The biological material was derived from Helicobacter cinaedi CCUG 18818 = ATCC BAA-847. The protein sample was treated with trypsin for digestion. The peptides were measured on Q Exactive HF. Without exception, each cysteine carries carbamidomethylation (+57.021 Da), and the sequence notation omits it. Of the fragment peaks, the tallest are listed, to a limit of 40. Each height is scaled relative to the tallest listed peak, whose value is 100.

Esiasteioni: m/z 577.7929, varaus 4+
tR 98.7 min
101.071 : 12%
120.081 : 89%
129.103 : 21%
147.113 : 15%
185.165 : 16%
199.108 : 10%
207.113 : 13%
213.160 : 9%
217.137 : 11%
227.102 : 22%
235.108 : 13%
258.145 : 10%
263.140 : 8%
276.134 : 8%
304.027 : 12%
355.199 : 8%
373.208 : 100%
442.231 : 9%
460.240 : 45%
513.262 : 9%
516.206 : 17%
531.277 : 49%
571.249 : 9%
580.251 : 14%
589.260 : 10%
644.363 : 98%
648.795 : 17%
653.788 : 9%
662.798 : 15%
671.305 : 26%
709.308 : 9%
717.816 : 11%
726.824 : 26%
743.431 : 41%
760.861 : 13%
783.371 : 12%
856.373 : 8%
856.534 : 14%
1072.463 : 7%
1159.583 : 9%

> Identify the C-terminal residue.
The residue is lysine (K).

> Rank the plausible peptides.
EDDRPKDFSSFQLVLASPEK - 99%

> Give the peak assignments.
{"y1": 147.113, "y3": 373.208, "y4": 460.240, "y5": 531.277, "y6": 644.363, "y7": 743.431, "b4": 516.206, "b7": 856.373, "b10 2+": 589.260, "b11 2+": 662.798, "b12 2+": 726.824, "b13 2+": 783.371, "y1-H2O": 129.103, "y2-H2O": 258.145, "y3-H2O": 355.199, "y4-H2O": 442.231, "y5-H2O": 513.262, "b9-H2O": 1072.463, "b10-H2O 2+": 580.251, "b11-H2O 2+": 653.788, "b12-H2O 2+": 717.816, "internal LV-CO": 185.165, "internal PE-CO": 199.108, "internal FS-CO": 207.113, "internal LV": 213.160, "internal PE": 227.102, "internal FS": 235.108, "internal FQ": 276.134, "imm Q": 101.071, "imm F": 120.081}